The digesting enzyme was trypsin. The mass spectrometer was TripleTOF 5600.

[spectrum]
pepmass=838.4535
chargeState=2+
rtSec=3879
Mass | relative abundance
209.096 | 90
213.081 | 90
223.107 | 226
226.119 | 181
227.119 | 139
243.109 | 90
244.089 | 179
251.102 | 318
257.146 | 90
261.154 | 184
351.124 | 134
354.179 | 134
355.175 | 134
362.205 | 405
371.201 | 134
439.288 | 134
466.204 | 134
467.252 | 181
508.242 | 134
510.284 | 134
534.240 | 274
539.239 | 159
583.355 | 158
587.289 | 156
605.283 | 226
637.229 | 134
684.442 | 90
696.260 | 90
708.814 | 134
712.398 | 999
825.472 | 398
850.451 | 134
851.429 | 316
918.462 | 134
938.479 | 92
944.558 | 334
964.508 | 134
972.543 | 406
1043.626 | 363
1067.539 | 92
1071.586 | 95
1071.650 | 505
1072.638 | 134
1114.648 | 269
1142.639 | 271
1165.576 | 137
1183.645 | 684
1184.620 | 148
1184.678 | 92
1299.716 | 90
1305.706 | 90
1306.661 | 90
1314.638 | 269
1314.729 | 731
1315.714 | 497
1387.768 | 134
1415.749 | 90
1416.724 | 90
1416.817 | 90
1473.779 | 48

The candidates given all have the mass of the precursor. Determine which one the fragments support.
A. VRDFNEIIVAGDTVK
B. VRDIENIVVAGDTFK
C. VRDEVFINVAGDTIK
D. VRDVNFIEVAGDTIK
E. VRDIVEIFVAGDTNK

Candidate E: VRDIVEIFVAGDTNK. How many b and y ions match? 2 for A, 2 for B, 3 for C, 3 for D and 14 for E.

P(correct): 99%
Interpreted peaks: 261.15 (y2), 362.21 (y3), 605.28 (y6), 851.43 (y8), 964.51 (y9), 1305.71 (y12), 371.20 (b3), 583.36 (b5), 712.40 (b6), 825.47 (b7), 972.54 (b8), 1142.64 (b10), 1314.73 (b12), 1415.75 (b13), 587.29 (y6-H2O), 354.18 (b3-NH3), 467.25 (b4-NH3), 944.56 (a8)